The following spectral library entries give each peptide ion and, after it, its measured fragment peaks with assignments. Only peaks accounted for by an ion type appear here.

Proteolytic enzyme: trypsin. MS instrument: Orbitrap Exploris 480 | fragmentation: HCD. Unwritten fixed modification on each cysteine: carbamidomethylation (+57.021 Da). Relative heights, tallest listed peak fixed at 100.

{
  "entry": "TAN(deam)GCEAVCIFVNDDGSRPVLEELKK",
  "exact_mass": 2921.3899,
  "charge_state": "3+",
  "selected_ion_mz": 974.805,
  "data": [[129.102,28,"y_1-H2O"],[130.086,4,"y_1-NH3"],[133.043,7,"immonium C(cam)"],[145.061,8,"internal-GS"],[145.097,42,"a_2"],[147.113,9,"y_1"],[173.092,24,"b_2"],[242.186,4,"internal-LK"],[275.207,10,"y_2"],[290.080,6,"internal-CE"],[333.086,10,"internal-N(deam)GC"],[361.117,9,"internal-CEA"],[388.291,6,"y_3"],[462.128,7,"internal-N(deam)GCE"],[487.160,5,"b_5-H2O"],[505.170,6,"b_5"],[517.334,4,"y_4"],[616.203,7,"b_6-H2O"],[628.371,10,"y_11++"],[634.213,5,"b_6"],[685.885,6,"y_12++"],[687.239,11,"b_7-H2O"],[705.249,6,"b_7"],[786.309,6,"b_8-H2O"],[800.420,14,"y_14++"],[804.319,5,"b_8"],[849.954,12,"y_15++"],[917.441,4,"y_24+++"],[917.775,8,"y_24+++ isotope"],[923.488,34,"y_16++"],[941.120,6,"y_25+++"],[941.455,10,"y_25+++ isotope"],[968.800,4,"parent-H2O+++"],[969.134,9,"parent-NH3+++"],[980.030,19,"y_17++"],[1051.539,9,"y_18-NH3++"],[1060.046,67,"y_18++"],[1060.546,100,"y_18++ isotope"],[1101.072,4,"y_19-NH3++"],[1109.580,39,"y_19++"],[1145.098,30,"y_20++"],[1145.599,51,"y_20++ isotope"],[1200.611,3,"y_21-H2O++"],[1209.621,16,"y_21++"],[1210.121,29,"y_21++ isotope"],[1255.737,7,"y_11"],[1289.636,7,"y_22++"],[1290.136,14,"y_22++ isotope"],[1318.145,5,"y_23++"],[1318.648,10,"y_23++ isotope"],[1367.152,5,"y_24-NH3++"],[1375.662,12,"y_24++"],[1376.161,27,"y_24++ isotope"]]
}
Confidence in the match: 98%

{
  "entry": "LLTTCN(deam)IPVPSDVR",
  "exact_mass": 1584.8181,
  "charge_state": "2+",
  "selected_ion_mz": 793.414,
  "data": [[175.119,4,"y_1"],[185.092,3,"internal-PS"],[197.128,4,"internal-PV"],[199.180,13,"a_2"],[203.103,2,"internal-TT"],[215.139,4,"internal-LT"],[227.175,10,"b_2"],[274.187,18,"y_2"],[276.065,2,"internal-CN(deam)"],[310.212,4,"b_3-H2O"],[328.223,3,"b_3"],[377.112,2,"internal-TCN(deam)"],[389.149,2,"internal-CN(deam)I"],[411.261,3,"b_4-H2O"],[478.160,4,"internal-TTCN(deam)"],[490.196,2,"internal-TCN(deam)I"],[556.273,2,"y_5-NH3"],[573.299,20,"y_5"],[672.369,2,"y_6"],[686.318,3,"b_6-H2O"],[687.303,4,"b_6-NH3"],[704.327,6,"b_6"],[769.421,100,"y_7"],[789.419,2,"a_7"],[799.401,3,"b_7-H2O"],[800.392,3,"b_7-NH3"],[817.411,6,"b_7"],[882.505,6,"y_8"],[1157.562,9,"y_10"],[1258.610,6,"y_11"],[1359.657,6,"y_12"]]
}
Confidence in the match: 99%